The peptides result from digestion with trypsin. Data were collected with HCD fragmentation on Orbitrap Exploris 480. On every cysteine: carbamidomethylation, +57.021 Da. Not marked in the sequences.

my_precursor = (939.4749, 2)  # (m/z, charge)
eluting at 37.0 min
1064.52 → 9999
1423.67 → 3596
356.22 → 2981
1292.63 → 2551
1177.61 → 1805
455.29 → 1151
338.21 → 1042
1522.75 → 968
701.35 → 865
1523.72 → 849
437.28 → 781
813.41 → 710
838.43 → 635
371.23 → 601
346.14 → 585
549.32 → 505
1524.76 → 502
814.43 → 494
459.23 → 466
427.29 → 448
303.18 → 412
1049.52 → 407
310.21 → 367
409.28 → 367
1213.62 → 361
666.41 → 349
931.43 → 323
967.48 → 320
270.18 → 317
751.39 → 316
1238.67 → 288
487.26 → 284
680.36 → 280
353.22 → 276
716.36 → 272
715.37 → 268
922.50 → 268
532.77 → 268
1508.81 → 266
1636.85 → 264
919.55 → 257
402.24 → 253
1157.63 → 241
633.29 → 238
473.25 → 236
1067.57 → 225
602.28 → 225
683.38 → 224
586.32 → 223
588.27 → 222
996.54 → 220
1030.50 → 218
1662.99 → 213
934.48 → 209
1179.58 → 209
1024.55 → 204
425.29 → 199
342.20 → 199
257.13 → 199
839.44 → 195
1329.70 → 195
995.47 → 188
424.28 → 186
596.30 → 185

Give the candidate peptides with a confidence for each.
* ELLVMDLPESAMFVQR - 0.99

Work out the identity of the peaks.
ion	m/z
y2	303.18
y3	402.24
y4	549.32
y5	680.36
y6	751.39
y7	838.43
y8	967.48
y9	1064.52
y9++	532.77
y10	1177.61
y11	1292.63
y12	1423.67
y13	1522.75
b3	356.22
b4	455.29
b5	586.32
b6	701.35
b7	814.43
b3-H2O	338.21
b4-H2O	437.28
a4	427.29
internal VMD	346.14
internal LVMD	459.23